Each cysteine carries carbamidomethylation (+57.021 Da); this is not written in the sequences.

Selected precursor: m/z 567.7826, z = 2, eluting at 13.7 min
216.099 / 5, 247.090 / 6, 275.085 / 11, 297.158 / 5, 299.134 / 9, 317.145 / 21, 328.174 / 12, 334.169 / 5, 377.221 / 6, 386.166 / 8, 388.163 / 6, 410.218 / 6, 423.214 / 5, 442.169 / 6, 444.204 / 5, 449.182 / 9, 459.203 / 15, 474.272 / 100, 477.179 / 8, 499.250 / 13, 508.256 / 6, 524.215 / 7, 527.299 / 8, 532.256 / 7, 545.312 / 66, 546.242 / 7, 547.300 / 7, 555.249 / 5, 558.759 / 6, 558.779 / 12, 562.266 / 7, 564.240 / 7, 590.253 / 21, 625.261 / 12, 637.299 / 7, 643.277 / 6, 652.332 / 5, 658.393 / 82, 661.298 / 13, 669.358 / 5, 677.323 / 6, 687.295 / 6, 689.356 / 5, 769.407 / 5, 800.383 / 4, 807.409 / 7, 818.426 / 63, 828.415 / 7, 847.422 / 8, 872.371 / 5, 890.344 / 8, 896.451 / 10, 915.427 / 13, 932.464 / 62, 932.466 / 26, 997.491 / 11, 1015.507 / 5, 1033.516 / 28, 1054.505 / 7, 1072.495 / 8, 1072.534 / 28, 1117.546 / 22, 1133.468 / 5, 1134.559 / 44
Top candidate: TTNCLAPMVK
ID confidence: almost certain
Mass error: -5.9 ppm
Cleavages seen: 7 of 9
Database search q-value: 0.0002
Observed mass: 1133.551 Da
Termini: one end was not made by the enzyme
Peak assignments:
mz,ion
216.099,TN internal
299.134,b3-H2O
317.145,b3
377.221,y3
388.163,NCL internal
449.182,a4
459.203,NCLA internal
474.272,y4
477.179,b4
508.256,y9-H2O++
545.312,y5
558.779,prec-H2O++
658.393,y6
661.298,b6
818.426,y7
872.371,b8-NH3
932.466,y8
1015.507,y9-H2O
1033.516,y9
1134.559,prec

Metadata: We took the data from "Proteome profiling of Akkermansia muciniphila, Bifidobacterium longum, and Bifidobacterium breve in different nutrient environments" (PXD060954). The analysed material came from Akkermansia muciniphila ATCC BAA-835. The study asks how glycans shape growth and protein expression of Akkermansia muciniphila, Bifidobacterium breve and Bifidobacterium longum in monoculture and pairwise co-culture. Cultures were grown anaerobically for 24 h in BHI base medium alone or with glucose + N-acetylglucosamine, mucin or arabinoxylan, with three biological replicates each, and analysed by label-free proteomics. The digestion used trypsin. Analysis was carried out on timsTOF Pro.